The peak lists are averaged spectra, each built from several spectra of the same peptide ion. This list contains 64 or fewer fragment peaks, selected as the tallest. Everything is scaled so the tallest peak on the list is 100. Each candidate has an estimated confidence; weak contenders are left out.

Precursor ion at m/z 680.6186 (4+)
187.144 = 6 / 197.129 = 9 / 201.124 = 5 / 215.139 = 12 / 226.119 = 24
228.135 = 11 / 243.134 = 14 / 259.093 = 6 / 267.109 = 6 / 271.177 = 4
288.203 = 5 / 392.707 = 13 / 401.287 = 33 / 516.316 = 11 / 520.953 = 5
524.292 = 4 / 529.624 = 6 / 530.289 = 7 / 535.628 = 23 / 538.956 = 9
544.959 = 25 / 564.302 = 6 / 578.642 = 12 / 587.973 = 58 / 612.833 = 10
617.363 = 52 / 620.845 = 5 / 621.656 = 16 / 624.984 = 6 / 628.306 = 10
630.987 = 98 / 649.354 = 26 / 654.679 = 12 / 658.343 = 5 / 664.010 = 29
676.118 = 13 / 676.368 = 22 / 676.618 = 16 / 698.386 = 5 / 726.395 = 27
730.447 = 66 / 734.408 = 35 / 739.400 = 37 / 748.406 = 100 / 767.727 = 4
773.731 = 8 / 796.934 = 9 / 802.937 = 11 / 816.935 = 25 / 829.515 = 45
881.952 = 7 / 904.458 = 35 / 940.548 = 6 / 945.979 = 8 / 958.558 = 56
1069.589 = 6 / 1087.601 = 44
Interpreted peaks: y2 +IR = 288.203 | y3 +L = 401.287 | y4 +D = 516.316 | y5 +T = 617.363 | y6 +I = 730.447 | y7 +V = 829.515 | y8 +E = 958.558 | y9 +E = 1087.601 | y10^2 +H = 612.833 | y14^2 = 796.934 | b6 = 628.306 | b7^2 +R = 392.707 | b10^2 +PFV = 564.302 | b11^2 +L = 620.845 | b12^2 +G = 649.354 | b14^2 +PT = 748.406 | b15^2 +H = 816.935 | b15^3 = 544.959 | b16^3 +E = 587.973 | b17^2 +E = 945.979 | b17^3 = 630.987 | b18^3 +V = 664.010 | b21^3 +ITD = 773.731 | y2-17 = 271.177 | y8-18 = 940.548 | y9-18 = 1069.589 | b14-18^2 = 739.400 | prec-18^4 = 676.118 | prec-17^4 = 676.368 | int IT-28 = 187.144 | int IT-18 = 197.129 | int IT = 215.139 | int EE = 259.093 | int HE = 267.109 | prec-17^4 13C = 676.618
Suggested sequence: IADRGDRPFVLGPTHEEVITDLIR - 99%
Modifications: none | Formula: C120H195N35O37 | Theoretical neutral mass: 2718.4453 Da | Bonds covered: 14 of 23 | Order taken from the database: I1-D6, P8-V10, P13-T14, I23-R24

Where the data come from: In terms of species, the sample is from Escherichia coli. Fragmentation by HCD.